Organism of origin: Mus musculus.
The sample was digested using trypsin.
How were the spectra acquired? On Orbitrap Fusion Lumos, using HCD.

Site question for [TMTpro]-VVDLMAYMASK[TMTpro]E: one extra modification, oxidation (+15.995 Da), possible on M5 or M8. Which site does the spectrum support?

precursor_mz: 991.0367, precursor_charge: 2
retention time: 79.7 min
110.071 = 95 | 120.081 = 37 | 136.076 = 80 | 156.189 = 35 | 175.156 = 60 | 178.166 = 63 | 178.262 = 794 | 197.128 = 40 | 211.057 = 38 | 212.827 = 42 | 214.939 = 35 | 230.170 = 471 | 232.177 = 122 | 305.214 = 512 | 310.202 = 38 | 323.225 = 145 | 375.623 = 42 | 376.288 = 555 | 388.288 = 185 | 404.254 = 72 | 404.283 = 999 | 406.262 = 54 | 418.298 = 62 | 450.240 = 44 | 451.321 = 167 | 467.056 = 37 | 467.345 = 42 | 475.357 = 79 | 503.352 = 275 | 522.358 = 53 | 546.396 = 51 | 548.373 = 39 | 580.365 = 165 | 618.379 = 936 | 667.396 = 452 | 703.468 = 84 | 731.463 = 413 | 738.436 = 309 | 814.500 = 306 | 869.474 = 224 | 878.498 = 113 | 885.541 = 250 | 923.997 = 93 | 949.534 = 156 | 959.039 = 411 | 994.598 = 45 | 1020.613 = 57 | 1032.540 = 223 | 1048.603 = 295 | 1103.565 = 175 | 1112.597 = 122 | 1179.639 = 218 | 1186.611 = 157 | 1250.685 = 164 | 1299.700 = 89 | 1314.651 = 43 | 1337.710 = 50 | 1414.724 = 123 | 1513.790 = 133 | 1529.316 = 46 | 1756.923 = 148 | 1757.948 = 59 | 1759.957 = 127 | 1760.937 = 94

M5 carries the modification: [TMTpro]-VVDLM[Oxidation]AYMASK[TMTpro]E. Checked against y5 at 869.474, y6 at 1032.540 and y7 at 1103.565: M5 fits, no fit for M8.

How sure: secure, 99%
Peak annotations: 136.076 (immonium Y), 305.214 (intact tag), 376.288 (a1), 404.283 (b1), 475.357 (a2), 503.352 (b2), 580.365 (y2), 618.379 (b3), 667.396 (y3), 703.468 (a4), 731.463 (b4), 738.436 (y4), 814.500 (b5-CH4SO), 869.474 (y5), 878.498 (b5), 885.541 (b6-CH4SO), 949.534 (b6), 959.039 (precursor-CH4SO^2+), 1032.540 (y6), 1048.603 (b7-CH4SO), 1103.565 (y7), 1112.597 (b7), 1179.639 (b8-CH4SO), 1186.611 (y8-CH4SO), 1250.685 (b9-CH4SO), 1299.700 (y9-CH4SO), 1337.710 (b10-CH4SO), 1414.724 (y10-CH4SO), 1513.790 (y11-CH4SO)